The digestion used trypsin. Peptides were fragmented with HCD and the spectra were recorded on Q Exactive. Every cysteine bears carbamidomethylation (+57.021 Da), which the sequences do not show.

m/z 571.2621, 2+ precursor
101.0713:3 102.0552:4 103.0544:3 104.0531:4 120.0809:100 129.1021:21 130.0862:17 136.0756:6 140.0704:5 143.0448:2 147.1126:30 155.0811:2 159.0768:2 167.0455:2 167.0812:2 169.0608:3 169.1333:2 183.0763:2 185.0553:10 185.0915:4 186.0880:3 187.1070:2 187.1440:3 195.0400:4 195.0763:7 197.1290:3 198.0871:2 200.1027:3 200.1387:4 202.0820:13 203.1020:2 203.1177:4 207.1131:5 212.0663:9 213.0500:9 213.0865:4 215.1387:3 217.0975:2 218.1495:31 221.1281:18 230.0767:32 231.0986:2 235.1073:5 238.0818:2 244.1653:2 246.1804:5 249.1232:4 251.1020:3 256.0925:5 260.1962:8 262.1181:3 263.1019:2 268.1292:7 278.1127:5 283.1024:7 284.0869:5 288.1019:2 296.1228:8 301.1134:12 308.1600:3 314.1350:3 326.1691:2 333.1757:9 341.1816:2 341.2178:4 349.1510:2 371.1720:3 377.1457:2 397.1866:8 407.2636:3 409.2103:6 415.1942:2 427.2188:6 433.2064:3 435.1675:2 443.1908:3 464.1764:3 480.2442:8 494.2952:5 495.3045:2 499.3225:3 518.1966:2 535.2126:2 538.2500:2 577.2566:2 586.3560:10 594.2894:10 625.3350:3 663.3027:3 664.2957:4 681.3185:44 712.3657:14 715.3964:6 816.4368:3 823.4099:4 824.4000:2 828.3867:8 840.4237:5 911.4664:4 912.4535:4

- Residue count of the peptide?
  Peptide length = 10 residues.

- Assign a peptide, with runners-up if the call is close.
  {"[-17.0265]-QTTFSNFDAK": "high, 99%"}

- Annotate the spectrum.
  147.1126 y1, 218.1495 y2, 333.1757 y3, 480.2442 y4, 594.2894 y5, 681.3185 y6, 828.3867 y7, 213.0865 b2, 314.1350 b3, 129.1021 y1-H2O, 130.0862 y1-NH3, 200.1387 y2-H2O, 577.2566 y5-NH3, 663.3027 y6-H2O, 664.2957 y6-NH3, 195.0763 b2-H2O, 296.1228 b3-H2O, 443.1908 b4-H2O, 185.0915 a2, 202.0820 int. SN, 203.1020 int. TT, 207.1131 int. FS-CO, 217.0975 int. FS-H2O, 221.1281 int. TF-CO, 235.1073 int. FS, 249.1232 int. TF, 262.1181 int. NF, 263.1019 int. FD, 349.1510 int. FSN, 377.1457 int. NFD, 464.1764 int. SNFD, 101.0713 immonium Q, 120.0809 immonium F

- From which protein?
  Carbonic anhydrase (CAHZ, B5X3I8), residues 172 to 181.